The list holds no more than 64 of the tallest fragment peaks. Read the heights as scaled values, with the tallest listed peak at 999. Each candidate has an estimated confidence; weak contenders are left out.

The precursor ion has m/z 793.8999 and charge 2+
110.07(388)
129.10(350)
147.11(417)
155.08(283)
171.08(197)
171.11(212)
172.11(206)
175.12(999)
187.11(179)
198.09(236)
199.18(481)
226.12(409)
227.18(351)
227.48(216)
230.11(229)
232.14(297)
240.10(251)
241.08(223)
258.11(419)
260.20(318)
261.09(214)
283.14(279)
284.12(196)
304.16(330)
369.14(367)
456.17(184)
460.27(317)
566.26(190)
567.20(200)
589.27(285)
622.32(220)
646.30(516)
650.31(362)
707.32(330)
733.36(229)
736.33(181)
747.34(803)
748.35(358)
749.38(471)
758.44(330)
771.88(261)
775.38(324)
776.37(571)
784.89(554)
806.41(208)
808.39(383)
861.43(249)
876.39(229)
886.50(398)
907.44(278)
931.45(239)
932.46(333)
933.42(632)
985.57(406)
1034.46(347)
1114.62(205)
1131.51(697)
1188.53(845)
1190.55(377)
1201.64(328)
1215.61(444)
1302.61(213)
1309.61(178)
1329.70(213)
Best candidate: QEQSEVQAQVAELK [confident, 99%]
PTMs: none | Mass error: -6.0 ppm | Bond coverage: 9 of 13 | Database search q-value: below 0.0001 | Taxon: Bos taurus | Order not fixed by the main ion series: Q1-E2, A8-V10, A11-E12
What each peak is:
- 129.10: y1-H2O
- 147.11: y1
- 230.11: a2
- 240.10: b2-H2O
- 241.08: b2-NH3
- 258.11: b2
- 260.20: y2
- 369.14: b3-NH3
- 456.17: b4-NH3
- 460.27: y4
- 758.44: y7
- 886.50: y8
- 985.57: y9
- 1114.62: y10
- 1201.64: y11
- 1309.61: b12-H2O
- 1329.70: y12

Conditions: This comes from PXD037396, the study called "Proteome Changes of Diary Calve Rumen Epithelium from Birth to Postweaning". The origin of the sample is Bos taurus. Sample details: strain: Holstein; material: rumen epithelium. Peptides were produced with trypsin as the protease. Fragmentation: HCD; instrument: Q Exactive HF.